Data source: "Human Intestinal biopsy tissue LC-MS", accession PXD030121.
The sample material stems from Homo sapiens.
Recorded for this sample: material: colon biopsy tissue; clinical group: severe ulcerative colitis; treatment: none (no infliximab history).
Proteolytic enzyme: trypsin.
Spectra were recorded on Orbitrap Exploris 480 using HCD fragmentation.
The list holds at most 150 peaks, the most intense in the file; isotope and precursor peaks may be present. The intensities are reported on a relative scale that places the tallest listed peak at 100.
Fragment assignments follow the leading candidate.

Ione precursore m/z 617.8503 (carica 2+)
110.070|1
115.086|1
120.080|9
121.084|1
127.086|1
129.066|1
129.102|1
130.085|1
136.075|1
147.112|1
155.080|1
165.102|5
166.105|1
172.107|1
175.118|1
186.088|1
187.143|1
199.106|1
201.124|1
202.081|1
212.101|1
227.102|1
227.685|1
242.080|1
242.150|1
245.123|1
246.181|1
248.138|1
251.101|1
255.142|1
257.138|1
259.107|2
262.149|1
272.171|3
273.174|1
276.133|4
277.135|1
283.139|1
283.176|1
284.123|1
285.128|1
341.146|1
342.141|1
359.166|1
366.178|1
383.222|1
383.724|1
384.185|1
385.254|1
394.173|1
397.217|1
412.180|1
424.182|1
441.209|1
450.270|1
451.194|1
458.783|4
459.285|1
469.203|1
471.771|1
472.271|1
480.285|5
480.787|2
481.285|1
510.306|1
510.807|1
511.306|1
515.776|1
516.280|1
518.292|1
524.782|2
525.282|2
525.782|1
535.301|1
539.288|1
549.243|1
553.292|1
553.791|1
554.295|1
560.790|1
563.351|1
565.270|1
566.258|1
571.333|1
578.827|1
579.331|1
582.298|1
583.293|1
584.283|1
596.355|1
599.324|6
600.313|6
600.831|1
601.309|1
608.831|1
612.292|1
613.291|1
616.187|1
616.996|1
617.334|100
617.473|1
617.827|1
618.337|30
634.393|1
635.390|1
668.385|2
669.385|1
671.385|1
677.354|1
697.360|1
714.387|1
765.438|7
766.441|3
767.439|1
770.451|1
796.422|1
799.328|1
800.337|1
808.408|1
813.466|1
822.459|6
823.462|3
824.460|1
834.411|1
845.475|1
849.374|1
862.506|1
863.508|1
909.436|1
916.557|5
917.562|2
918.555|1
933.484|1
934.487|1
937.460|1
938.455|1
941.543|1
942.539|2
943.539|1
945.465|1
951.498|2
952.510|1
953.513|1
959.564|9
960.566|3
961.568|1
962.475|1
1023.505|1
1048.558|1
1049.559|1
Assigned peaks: 120.080 F immonium, 121.084 F immonium isotope, 129.102 y1-H2O, 130.085 y1-NH3, 147.112 y1, 242.150 int. AIG, 246.181 y2, 248.138 a2, 259.107 b2-NH3, 276.133 b2, 277.135 b2 isotope, 283.139 int. QPG, 397.217 int. PGK(+43.01)A, 450.270 y4, 471.771 y9-NH3++, 472.271 y9-NH3++ isotope, 480.285 y9++, 480.787 y9++ isotope, 481.285 y9++ 2nd isotope, 510.306 int. PGK(+43.01)AI, 563.351 y5, 583.293 b5-H2O, 584.283 b5-NH3, 601.309 b5, 634.393 y6, 635.390 y6 isotope, 845.475 y8-NH3, 862.506 y8, 863.508 y8 isotope, 942.539 y9-NH3, 943.539 y9-NH3 isotope, 959.564 y9, 960.566 y9 isotope, 961.568 y9 2nd isotope
What it could be:
  FQPGK(+43.01)AIGFVK: 90%
Modified residues: carbamylation on K5
Theoretical neutral mass: 1233.6870 Da
Precursor error: -0.8 ppm
Matched intensity: 17%
Bonds covered: 7 of 10
From protein: Pro-cathepsin H (CTSH, P09668)
Position in protein: 216-226
Protein's organism: Homo sapiens
Precursor neutral mass: 1233.686 Da
Order taken from the database: F1-Q2, G4-K5, G8-F9